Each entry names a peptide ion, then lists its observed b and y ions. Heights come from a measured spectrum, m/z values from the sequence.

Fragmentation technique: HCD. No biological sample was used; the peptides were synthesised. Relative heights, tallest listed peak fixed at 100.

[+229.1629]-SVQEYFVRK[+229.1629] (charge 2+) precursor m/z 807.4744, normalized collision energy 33
317.2022	69	b1
376.2757	100	y1
416.2707	57	b2
471.2921	41	y5^2
532.3768	13	y2
544.3292	31	b3
619.8402	44	b8^2
649.3770	9	y8^2
673.3718	61	b4
778.5137	20	y4
836.4351	26	b5
941.5770	42	y5
983.5035	27	b6
1070.6196	15	y6
1082.5720	15	b7
1198.6782	52	y7
1238.6731	31	b8
1297.7466	33	y8

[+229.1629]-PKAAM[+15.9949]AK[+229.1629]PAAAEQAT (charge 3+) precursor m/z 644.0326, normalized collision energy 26
120.0655	6	y1
191.1026	9	y2
263.6812	3	b3^2
319.1612	5	y3
372.7174	2	b5^2
408.2360	5	b6^2
455.3179	3	b2
519.2409	2	y5
526.3550	3	b3
586.8649	100	b7^2
590.2780	3	y6
597.3922	4	b4
670.9099	14	b9^2
706.4284	21	b10^2
741.9470	24	b11^2
758.3679	18	y8
806.4683	47	b12^2
870.4976	31	b13^2
906.0161	5	b14^2

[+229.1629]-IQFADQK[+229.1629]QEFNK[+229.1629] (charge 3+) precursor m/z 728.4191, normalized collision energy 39
343.2543	100	b1
376.2757	50	y1
471.3128	75	b2
490.3187	38	y2
618.3813	33	b3
626.3767	16	y6^2
637.3871	48	y3
645.3845	15	b7^2
689.4184	19	b4
690.4060	90	y7^2
709.4138	10	b8^2
747.9195	9	y8^2
766.4297	31	y4
773.9351	20	b9^2
783.4380	16	y9^2
804.4453	81	b5
847.4693	8	b10^2
856.9722	14	y10^2
894.4882	21	y5
904.4908	16	b11^2
921.0015	16	y11^2
932.5039	14	b6

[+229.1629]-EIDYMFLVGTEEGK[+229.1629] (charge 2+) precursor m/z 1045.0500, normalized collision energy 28
359.2128	31	b1
376.2757	12	y1
433.2972	40	y2
472.2969	22	b2
562.3398	24	y3
587.3238	100	b3
691.3824	10	y4
750.3871	24	b4
792.4301	11	y5
849.4515	83	y6
881.4276	33	b5
948.5200	36	y7
1028.4961	33	b6
1061.6040	24	y8
1141.5801	30	b7
1208.6724	17	y9
1240.6486	30	b8
1297.6699	4	b9
1339.7129	9	y10
1398.7177	2	b10
1502.7762	17	y11
1527.7603	2	b11
1617.8032	4	y12
1656.8029	2	b12
1730.8872	2	y13

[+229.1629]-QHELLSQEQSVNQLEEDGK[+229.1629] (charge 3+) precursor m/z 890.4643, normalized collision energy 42
248.1475	12	b2^2
312.6688	82	b3^2
358.2288	45	b1
369.2108	76	b4^2
376.2757	20	y1
425.7528	23	b5^2
433.2972	100	y2
469.2689	13	b6^2
495.2877	44	b2
533.2982	8	b7^2
548.3242	24	y3
597.8195	13	b8^2
624.3303	85	b3
661.8488	2	b9^2
677.3668	22	y4
705.3647	1	b10^2
737.4144	59	b4
806.4093	21	y5
850.4984	33	b5
919.4934	21	y6
937.5305	8	b6
1047.5520	5	y7
1065.5890	5	b7
1161.5948	3	y8
1194.6316	4	b8
1347.6953	1	y10

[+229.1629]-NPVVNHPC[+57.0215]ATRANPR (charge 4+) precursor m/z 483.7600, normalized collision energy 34
175.1190	1	y1
272.1717	2	y2
344.2131	28	b1
348.1785	11	y9^3
393.2225	2	y7^2
393.8648	5	y10^3
431.8792	2	y11^3
441.2659	2	b2
445.7559	5	b6^2
457.2518	2	y4
464.9019	1	y12^3
473.2378	8	y8^2
521.7642	100	y9^2
530.2757	2	y14^3
540.3343	14	b3
554.2895	1	b13^3
590.2936	12	y10^2
639.4027	8	b4
647.3151	19	y11^2
696.8493	13	y12^2
753.4457	16	b5

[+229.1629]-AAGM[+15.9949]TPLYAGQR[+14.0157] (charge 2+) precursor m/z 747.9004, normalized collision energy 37
189.1346	57	y1
301.2073	76	b1
317.1932	3	y2
372.2444	45	b2
374.2146	13	y3
429.2659	21	b3
445.2518	14	y4
576.3013	9	b4
608.3151	6	y5
677.3490	21	b5
721.3992	2	y6
818.4519	100	y7
887.4858	10	b7
919.4996	13	y8
1050.5492	4	b8
1121.5863	2	b9
1123.5564	2	y10
1194.5936	3	y11